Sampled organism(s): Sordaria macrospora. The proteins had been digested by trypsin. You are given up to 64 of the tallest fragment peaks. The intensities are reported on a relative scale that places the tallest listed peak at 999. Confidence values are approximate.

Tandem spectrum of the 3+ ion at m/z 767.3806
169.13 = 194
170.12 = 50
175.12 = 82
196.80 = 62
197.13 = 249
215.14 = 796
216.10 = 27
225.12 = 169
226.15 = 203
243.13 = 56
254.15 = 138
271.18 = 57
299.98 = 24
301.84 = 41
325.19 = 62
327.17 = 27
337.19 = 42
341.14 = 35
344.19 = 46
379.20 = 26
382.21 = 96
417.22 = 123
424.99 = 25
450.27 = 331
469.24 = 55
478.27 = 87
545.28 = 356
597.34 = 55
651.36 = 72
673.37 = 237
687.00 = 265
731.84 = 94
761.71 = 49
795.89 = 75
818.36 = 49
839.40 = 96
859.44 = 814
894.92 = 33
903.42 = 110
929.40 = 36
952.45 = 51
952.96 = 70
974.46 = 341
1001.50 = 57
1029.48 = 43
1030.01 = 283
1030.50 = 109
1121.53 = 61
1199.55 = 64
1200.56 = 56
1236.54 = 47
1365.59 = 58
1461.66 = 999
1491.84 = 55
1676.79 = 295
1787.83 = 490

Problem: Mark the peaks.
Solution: {"y(12)": 1461.66, "y(7)": 859.44, "a(2)": 215.14, "y(15)-17": 1787.83, "y(4)": 545.28, "y(8)": 974.46, "y(14)": 1676.79, "internal-PV": 197.13, "y(5)": 673.37, "internal-KP": 226.15, "b(2)-18": 225.12, "internal-GPV": 254.15, "y(3)": 417.22, "internal-GPVQ": 382.21, "b(5)-18": 478.27, "y(1)": 175.12, "internal-PVQ": 325.19, "y(9)": 1121.53, "b(2)": 243.13, "internal-KPEN": 469.24, "y(16)^2": 952.45, "parent-17^3": 761.71, "internal-QSK": 344.19, "y(5)^2": 337.19, "internal-PEN": 341.14, "internal-QS": 216.10, "b(4)-18": 379.20}

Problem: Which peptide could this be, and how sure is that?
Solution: EIGPVQSKPENFDGEKQQNR, probability 0.99

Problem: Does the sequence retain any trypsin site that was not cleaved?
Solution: Number missed: 1, directly after K16.

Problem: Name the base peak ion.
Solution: That peak, m/z 1461.66, is y(12): the last 12 residues (PENFDGEKQQNR), charge 1+.

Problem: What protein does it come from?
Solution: Uncharacterized protein (SMACR_00508, A0A8S9A3A0), residues 37 to 56.

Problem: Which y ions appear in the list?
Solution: y1, y3, y4, y5, y7, y8, y9, y12, y14 and y16.